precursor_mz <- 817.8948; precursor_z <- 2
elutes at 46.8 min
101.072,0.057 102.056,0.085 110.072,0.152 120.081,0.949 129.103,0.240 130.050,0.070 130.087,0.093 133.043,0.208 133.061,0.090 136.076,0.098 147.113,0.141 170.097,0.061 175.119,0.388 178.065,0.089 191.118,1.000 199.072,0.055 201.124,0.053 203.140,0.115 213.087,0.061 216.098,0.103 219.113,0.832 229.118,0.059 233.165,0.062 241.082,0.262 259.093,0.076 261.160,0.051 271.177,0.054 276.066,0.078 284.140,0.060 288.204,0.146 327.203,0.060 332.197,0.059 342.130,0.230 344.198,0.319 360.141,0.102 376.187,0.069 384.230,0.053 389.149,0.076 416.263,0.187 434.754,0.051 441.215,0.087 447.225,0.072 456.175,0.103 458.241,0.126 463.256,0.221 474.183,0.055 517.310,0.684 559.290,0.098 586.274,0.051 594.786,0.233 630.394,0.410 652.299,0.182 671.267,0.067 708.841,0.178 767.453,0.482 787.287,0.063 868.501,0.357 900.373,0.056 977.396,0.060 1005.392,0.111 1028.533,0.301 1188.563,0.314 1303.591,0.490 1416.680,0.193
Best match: AFLDC(cam)C(cam)THITQLR 0.99
Modified residues: carbamidomethylation on C5 and carbamidomethylation on C6 | Chemical formula: C69H111N21O21S2 | Theoretical neutral mass: 1633.7705 Da | Mass error: +2.8 ppm | Share of listed intensity explained: 73% | Bonds covered: 11 of 12 | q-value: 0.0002 | Taxon: Equus caballus | Measured neutral mass: 1633.775 Da
Peak identities: 101.072 Imm-Q | 110.072 Imm-H | 120.081 Imm-F | 133.043 Imm-C(cam) | 175.119 y1 | 191.118 a2 | 201.124 LD-CO internal | 219.113 b2 | 229.118 LD internal | 233.165 FL-CO internal | 261.160 FL internal | 271.177 y2-NH3 | 276.066 DC(cam) internal | 288.204 y2 | 332.197 b3 | 376.187 FLD internal | 384.230 y6++ | 389.149 LDC(cam) internal | 416.263 y3 | 434.754 y7++ | 447.225 b4 | 517.310 y4 | 586.274 y9-NH3++ | 594.786 y9++ | 630.394 y5 | 652.299 y10++ | 708.841 y11++ | 767.453 y6 | 868.501 y7 | 977.396 a8 | 1005.392 b8 | 1028.533 y8 | 1188.563 y9 | 1303.591 y10 | 1416.680 y11

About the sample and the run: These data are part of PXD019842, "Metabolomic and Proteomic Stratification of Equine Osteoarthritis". Sampled organism(s): Equus caballus. The sample: material: synovial fluid; extract: ProteoMiner depleted. The sample was digested using trypsin. These spectra were measured on Q Exactive.